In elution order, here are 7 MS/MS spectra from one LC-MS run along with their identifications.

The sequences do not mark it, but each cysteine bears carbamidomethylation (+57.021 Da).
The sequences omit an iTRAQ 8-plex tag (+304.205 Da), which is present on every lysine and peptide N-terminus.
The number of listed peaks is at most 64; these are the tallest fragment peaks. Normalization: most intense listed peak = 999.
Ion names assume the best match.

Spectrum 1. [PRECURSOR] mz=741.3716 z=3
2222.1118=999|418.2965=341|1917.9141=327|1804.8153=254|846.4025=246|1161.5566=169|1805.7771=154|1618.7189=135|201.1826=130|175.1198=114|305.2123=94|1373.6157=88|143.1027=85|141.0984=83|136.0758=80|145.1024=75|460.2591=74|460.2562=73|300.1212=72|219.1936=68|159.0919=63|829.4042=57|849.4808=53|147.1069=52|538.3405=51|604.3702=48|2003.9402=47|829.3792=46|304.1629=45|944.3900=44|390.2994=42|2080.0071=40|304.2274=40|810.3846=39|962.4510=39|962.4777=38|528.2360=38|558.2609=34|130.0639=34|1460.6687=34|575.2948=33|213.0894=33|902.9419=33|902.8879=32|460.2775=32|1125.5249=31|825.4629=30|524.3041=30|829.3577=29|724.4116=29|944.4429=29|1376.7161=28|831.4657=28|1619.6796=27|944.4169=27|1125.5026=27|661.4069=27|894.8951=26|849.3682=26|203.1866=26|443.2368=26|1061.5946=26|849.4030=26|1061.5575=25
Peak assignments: 175.12 y1 +R, 304.16 y2 +E, 460.26 y3 +R, 575.29 y4 +D, 846.40 y7 +AAE, 1161.56 y10 +SID, 1373.62 y12 +PD, 1460.67 y13 +S, 1618.72 y15 +GT, 1804.82 y16 +W, 418.30 b1 +I, 604.37 b2 +W, 661.41 b3 +G, 849.48 b5 +TS, 1061.56 b7 +PD, 1376.72 b10 +SID, 443.24 y3-NH3, 558.26 y4-NH3, 829.38 y7-NH3, 944.42 y8-NH3, 831.47 b5-H2O, 390.30 a1, 2222.11 p, 300.12 int. SPD, 528.24 int. PDSID, 159.09 W immonium, 305.21 whole tag
Potential peptides:
1. IWGTSPDSIDAAEDRER | 0.99

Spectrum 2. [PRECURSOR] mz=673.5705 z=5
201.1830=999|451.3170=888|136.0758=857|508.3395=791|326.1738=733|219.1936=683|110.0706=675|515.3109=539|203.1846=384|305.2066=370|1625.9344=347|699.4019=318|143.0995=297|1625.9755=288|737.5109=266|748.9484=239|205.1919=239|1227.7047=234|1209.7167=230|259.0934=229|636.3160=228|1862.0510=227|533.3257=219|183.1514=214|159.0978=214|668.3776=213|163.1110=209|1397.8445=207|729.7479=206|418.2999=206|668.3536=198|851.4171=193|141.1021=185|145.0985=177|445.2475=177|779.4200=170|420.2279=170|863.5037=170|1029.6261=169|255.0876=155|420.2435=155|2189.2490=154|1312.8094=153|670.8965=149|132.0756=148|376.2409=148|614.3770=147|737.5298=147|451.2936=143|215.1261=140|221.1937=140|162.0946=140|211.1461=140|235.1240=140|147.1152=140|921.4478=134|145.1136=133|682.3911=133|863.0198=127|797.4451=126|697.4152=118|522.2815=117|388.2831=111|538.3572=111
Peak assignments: 451.32 y1 +K, 508.34 y2 +G, 668.38 y3 +C, 737.51 b1 +K, 1029.63 b3 +YE, 515.31 b3(2+), 1227.70 b5 +PT, 670.90 b6(2+) +I, 1397.84 b7 +G, 748.95 b8(2+) +V, 1625.93 b9 +E, 863.02 b10(2+) +V, 1862.05 b11 +H, 729.75 b14(3+) +PLD, 326.17 y3-NH3(2+), 1209.72 b5-H2O, 110.07 H immonium, 136.08 Y immonium
Potential peptides:
1. KYEPTIGVEVHPLDFFTNCGK | 0.99

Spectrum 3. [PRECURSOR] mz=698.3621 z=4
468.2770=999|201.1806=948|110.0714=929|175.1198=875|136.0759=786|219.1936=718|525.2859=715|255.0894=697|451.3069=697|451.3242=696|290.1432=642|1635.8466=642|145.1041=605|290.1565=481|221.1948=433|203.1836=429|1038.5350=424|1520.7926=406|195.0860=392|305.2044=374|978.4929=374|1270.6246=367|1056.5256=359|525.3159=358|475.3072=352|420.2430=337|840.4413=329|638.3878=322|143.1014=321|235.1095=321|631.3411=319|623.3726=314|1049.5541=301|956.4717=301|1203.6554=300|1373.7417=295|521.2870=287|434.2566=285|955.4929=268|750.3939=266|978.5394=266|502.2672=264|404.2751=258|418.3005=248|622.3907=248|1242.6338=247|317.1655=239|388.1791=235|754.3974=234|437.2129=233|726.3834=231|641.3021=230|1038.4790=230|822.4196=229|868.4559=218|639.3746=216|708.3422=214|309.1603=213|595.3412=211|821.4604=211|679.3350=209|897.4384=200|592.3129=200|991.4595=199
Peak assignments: 175.12 y1 +R, 290.14 y2 +D, 1203.66 y10, 1373.74 y12 +IG, 1520.79 y13 +F, 1635.85 y14 +D, 468.28 b1 +Y, 638.39 b3 +GL, 840.44 b5 +SD, 1056.53 b7 +DT, 1270.62 b9 +VD, 978.49 y8-NH3, 1049.55 y9-NH3, 525.29 y9-NH3(2+), 1242.63 y11-H2O, 822.42 b5-H2O, 110.07 H immonium, 136.08 Y immonium
Potential peptides:
1. YGLSDDTVDFIGHAIALHRDDR | 0.90

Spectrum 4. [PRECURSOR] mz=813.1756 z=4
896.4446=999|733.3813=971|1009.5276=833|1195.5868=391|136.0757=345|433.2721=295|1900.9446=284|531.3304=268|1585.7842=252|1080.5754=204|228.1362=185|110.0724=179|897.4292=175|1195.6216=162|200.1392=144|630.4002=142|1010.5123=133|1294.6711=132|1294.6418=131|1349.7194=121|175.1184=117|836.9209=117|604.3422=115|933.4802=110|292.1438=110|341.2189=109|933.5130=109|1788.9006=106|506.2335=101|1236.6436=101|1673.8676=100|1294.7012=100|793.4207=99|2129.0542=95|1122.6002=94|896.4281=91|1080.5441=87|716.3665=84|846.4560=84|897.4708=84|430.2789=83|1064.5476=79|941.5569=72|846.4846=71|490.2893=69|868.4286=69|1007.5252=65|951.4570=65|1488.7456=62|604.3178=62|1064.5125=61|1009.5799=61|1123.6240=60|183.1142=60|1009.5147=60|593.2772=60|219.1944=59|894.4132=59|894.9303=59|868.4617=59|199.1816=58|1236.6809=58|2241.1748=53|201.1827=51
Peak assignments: 175.12 y1 +R, 430.28 y4 +AAL, 531.33 y5 +T, 630.40 y6 +V, 846.46 y8 +SE, 933.51 y9 +S, 1080.58 y10 +F, 1195.59 y11 +D, 1294.67 y12 +V, 716.37 y13(2+) +H, 1488.75 y14 +G, 1585.78 y15 +P, 836.92 y16(2+) +S, 1900.94 y18 +ID, 1007.53 y19(2+) +L, 1064.55 y20(2+) +N, 2241.17 y21 +I, 433.27 b1 +Q, 490.29 b2 +G, 604.34 b3 +N, 733.38 b4 +E, 896.44 b5 +Y, 1009.53 b6 +L, 1122.60 b7 +I, 1236.64 b8 +N, 1349.72 b9 +L, 200.14 int. IN-CO, 228.14 int. IN, 292.14 int. PGH, 341.22 int. LIN, 506.23 int. PGHVD, 110.07 H immonium, 136.08 Y immonium
Potential peptides:
1. QGNEYLINLIDSPGHVDFSSEVTAALR | 0.99

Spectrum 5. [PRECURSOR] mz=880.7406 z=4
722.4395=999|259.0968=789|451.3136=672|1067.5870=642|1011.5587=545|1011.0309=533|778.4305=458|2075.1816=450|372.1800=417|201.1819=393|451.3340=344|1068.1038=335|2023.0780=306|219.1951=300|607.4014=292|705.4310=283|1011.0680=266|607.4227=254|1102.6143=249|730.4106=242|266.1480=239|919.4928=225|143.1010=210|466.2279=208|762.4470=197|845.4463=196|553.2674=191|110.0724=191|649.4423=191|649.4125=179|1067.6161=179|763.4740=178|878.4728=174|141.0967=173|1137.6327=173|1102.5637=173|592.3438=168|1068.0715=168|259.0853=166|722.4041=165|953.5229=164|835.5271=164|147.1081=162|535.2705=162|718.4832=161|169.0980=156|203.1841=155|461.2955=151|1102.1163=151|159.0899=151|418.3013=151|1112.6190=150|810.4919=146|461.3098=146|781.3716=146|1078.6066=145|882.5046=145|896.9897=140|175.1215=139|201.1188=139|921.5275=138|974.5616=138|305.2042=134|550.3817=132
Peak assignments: 451.31 y1 +K, 550.38 y2 +V, 607.40 y3 +G, 461.30 b2 +GV, 592.34 b3 +M, 705.43 b4 +L, 762.45 b5 +G, 1102.56 b8 +PDQ, 896.99 b14(2+), 953.52 b15(2+) +L, 1011.03 b16(2+) +D, 1067.59 b17(2+) +I, 1102.61 y18-H2O(2+), 266.15 int. PPA, 466.23 int. PPAAE, 110.07 H immonium
Potential peptides:
1. GVMLGPDQPVILHMLDIPPAAESLNGVK | 0.90

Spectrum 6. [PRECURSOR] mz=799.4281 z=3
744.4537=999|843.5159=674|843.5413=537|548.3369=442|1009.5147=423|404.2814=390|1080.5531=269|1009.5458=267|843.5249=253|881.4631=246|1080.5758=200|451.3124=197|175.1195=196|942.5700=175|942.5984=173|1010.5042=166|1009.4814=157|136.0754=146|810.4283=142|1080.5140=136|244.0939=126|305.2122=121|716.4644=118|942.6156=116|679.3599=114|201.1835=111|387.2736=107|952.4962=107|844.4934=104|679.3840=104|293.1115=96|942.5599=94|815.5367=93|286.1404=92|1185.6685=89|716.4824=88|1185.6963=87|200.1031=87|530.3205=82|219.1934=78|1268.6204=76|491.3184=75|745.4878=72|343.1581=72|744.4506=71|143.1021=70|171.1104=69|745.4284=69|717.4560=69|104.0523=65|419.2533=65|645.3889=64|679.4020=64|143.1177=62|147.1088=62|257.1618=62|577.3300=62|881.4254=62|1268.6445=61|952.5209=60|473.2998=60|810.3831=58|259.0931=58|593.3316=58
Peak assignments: 175.12 y1 +R, 387.27 y3 +LV, 679.38 y5 +YE, 810.43 y6 +M, 881.46 y7 +A, 952.50 y8 +A, 1009.51 y9 +G, 1080.55 y10 +A, 1268.62 y12 +GM, 404.28 b1 +V, 491.32 b2 +S, 548.34 b3 +G, 645.39 b4 +P, 744.45 b5 +V, 843.52 b6 +V, 942.60 b7 +V, 1185.67 b10 +ADG, 257.16 y2-NH3, 473.30 b2-H2O, 530.32 b3-H2O, 716.46 a5, 815.54 a6, 200.10 int. AGA, 244.09 int. ADG, 286.14 int. VAD, 104.05 M immonium, 136.08 Y immonium, 305.21 whole tag
Potential peptides:
1. VSGPVVVADGMAGAAMYELVR | 0.99

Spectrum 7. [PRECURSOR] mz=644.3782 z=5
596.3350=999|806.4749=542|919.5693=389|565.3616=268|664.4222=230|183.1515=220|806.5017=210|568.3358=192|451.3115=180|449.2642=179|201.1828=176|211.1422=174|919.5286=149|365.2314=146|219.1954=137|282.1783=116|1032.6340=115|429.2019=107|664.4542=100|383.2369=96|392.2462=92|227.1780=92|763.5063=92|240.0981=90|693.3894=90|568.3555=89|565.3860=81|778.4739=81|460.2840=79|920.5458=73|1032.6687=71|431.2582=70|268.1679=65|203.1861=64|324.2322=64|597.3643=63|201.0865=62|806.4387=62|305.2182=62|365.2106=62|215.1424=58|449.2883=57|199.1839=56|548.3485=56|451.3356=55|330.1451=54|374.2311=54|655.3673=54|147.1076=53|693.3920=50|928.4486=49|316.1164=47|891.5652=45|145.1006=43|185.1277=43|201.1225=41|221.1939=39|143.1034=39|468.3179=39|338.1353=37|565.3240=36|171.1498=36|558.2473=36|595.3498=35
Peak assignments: 451.31 y1 +K, 565.36 y2 +N, 664.42 y3 +V, 763.51 y4 +V, 392.25 b1 +S, 449.26 b2 +G, 596.34 b3 +F, 693.39 b4 +P, 806.47 b5 +I, 919.57 b6 +L, 1032.63 b7 +I, 431.26 b2-H2O, 568.34 a3, 778.47 a5, 891.57 a6, 185.13 int. IA, 201.09 int. AE, 211.14 int. PI, 316.12 int. AED, 429.20 int. IAED
Potential peptides:
1. SGFPILIIAEDIEQEPLATLVVNK | 0.90

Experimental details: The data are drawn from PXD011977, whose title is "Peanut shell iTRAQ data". Organism: Arachis hypogaea. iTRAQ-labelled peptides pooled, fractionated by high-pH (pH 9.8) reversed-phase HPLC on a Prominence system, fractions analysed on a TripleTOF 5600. Sample details: run type: fraction series; material: shell; extract: high-pH reversed-phase peptide fraction; itraq channels: mixed treatment conditions. The digest was prepared with trypsin. MS used: TripleTOF 5600.